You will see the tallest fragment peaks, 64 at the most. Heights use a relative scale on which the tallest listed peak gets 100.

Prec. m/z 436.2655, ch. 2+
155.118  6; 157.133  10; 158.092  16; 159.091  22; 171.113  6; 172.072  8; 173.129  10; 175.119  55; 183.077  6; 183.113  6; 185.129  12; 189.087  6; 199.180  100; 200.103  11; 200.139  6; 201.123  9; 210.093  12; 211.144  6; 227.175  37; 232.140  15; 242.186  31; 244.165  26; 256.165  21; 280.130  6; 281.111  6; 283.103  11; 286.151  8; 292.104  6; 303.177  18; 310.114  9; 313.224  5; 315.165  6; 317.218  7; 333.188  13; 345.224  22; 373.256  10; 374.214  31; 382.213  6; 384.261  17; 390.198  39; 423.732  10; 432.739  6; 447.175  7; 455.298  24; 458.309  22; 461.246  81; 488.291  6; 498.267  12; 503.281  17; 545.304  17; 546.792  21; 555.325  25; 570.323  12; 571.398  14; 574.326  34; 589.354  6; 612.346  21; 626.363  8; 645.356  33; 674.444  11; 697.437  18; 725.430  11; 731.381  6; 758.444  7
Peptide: ILAALKADG [99%]
Formula: C39H70N10O12 | Precursor error: -1.2 ppm | Explained intensity: 26% | Backbone bonds with an ion: 4 of 8 | Species: Ruegeria pomeroyi | Measured neutral mass: 870.516 Da | Order not fixed by the main ion series: K6-G9
Annotated peaks: 199.180 -> a2; 390.198 -> y4; 227.175 -> b2; 645.356 -> y7; 256.165 -> LAA internal; 503.281 -> y5; 384.261 -> AALK internal; 758.444 -> y8; 315.165 -> KAD internal; 313.224 -> ALK internal

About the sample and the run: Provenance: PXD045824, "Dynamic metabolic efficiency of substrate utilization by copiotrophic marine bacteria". Species listed for the study: Alteromonas macleodii and Ruegeria pomeroyi DSS-3. Experimental condition: strain: DSS-3; material: cells; medium: glucose + acetate. Cleavage enzyme: trypsin. For these measurements the instrument was Orbitrap Fusion.